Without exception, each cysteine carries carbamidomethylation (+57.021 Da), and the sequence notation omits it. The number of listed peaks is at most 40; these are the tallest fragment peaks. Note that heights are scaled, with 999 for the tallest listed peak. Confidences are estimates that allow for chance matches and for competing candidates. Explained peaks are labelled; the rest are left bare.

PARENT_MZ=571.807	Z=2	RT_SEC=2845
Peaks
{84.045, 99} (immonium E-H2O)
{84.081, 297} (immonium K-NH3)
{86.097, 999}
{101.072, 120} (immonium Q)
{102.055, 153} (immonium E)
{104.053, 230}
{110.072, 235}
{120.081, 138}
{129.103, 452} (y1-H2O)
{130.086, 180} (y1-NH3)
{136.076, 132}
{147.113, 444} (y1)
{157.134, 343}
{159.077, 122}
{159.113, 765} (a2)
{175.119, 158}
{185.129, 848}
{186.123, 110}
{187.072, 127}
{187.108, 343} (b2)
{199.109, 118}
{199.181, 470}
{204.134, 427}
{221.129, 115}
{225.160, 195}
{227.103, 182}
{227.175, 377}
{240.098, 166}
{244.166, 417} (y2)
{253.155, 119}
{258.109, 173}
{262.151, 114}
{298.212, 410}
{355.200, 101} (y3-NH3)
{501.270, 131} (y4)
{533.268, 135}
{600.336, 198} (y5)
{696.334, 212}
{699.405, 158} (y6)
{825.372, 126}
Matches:
- SVEQVVEQPK [0.99]
Modifications: none; Chemical formula: C49H83N13O18; Share of listed intensity explained: 36%; Cleavages seen: 6 of 9; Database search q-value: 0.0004; Protein match: Nucleolar protein 16 (CELE_F49E2.5, A0A4V0IKJ7); Residues: 233-242; Peptide ends: one end was not made by the enzyme; Order not shown by the fragments: S1-V2, E3-Q4, E7-Q8

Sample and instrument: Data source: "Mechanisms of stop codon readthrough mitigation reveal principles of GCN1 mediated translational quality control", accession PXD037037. Species listed for the study: Caenorhabditis elegans and Homo sapiens. Protease used: trypsin. Instrument: Q Exactive HF; fragmentation: HCD.